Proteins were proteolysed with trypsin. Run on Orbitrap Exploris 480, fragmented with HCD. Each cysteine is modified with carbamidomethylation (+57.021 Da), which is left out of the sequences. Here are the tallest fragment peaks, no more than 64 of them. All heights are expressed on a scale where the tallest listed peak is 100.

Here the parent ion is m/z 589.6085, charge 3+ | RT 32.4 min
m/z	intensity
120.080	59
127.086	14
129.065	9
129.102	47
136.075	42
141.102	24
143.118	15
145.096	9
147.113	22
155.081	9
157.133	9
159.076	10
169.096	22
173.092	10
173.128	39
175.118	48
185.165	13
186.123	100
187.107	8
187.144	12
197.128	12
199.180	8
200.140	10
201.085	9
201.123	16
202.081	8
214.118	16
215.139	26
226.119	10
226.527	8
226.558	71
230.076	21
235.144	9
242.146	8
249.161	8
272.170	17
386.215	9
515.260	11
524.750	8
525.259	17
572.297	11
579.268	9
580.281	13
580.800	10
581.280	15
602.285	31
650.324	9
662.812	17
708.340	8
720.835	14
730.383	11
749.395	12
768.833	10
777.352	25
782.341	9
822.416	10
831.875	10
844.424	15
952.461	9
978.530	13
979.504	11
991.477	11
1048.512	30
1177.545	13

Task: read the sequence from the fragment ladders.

For the precursor at m/z 589.6085 in charge state 3+, the neutral mass is 1765.804 Da.

y series | from C-terminus | start H2O + H+ (19.018):
y1 175.118: +156.100 = R
y2 272.170: +97.052 = P
y3 386.215: +114.045 = N
y4 515.260: +129.045 = E
y5 602.285: +87.025 = S
y6 730.383: +128.098 = K
y7 844.424: +114.041 = N
y8 991.477: +147.053 = F
y9 1048.512: +57.035 = G
y10 1177.545: +129.033 = E
Final y -> MH+: 589.27 = residues left unassigned

That gives {589.27}EGFNKSENPR; these steps do not settle the rest.

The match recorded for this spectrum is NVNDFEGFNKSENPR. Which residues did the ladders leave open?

NVNDF accounts for the 589.27 gap (calc. 589.250).
The whole peptide comes to 1765.802 Da, against 1765.804 measured.

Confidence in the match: 99%
What each peak is:
  120.08 imm(F)
  175.12 y1
  186.12 a2
  214.12 b2
  272.17 y2
  386.22 y3
  515.26 y4
  580.28 y10-H2O++
  602.29 y5
  662.81 y11++
  730.38 y6
  768.83 y13-NH3++
  777.35 y13++
  844.42 y7
  991.48 y8
  1048.51 y9
  1177.55 y10